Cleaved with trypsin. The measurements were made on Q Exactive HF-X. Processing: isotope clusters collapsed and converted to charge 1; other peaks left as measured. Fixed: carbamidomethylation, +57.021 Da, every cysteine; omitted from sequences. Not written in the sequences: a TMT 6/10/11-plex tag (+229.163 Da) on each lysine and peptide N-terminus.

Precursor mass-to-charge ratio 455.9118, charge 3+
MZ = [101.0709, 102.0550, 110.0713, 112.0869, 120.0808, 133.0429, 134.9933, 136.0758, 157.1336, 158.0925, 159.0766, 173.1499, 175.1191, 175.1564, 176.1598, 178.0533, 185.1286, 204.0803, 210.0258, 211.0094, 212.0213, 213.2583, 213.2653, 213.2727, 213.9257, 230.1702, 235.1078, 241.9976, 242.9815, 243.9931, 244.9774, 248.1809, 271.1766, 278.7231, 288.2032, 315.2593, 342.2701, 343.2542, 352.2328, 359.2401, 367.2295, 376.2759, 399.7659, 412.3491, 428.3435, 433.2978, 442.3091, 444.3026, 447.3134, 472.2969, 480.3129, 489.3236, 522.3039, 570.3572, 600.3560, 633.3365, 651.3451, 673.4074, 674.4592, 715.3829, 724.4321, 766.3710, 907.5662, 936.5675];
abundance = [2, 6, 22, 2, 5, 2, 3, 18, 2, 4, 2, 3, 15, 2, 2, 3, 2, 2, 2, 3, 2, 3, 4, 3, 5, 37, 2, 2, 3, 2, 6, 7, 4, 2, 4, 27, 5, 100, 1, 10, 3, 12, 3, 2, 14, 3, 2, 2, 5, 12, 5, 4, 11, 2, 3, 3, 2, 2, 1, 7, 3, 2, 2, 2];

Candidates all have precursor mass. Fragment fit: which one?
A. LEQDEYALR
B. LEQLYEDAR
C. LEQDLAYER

Final answer: A, LEQDEYALR. Counting the matched b and y ions gives 10 for A, 5 for B and 7 for C.

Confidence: confident
Interpreted peaks: Q immonium at 101.0709 | E immonium at 102.0550 | R-NH3 immonium at 112.0869 | Y immonium at 136.0758 | internal AL-CO at 157.1336 | y1-NH3 at 158.0925 | y1 at 175.1191 | internal AL at 185.1286 | whole tag at 230.1702 | internal YA at 235.1078 | y2-NH3 at 271.1766 | y2 at 288.2032 | a1 at 315.2593 | b1 at 343.2542 | y3 at 359.2401 | a2 at 444.3026 | b2 at 472.2969 | y4 at 522.3039 | b3 at 600.3560 | y5-H2O at 633.3365 | y5 at 651.3451 | b4 at 715.3829 | y6 at 766.3710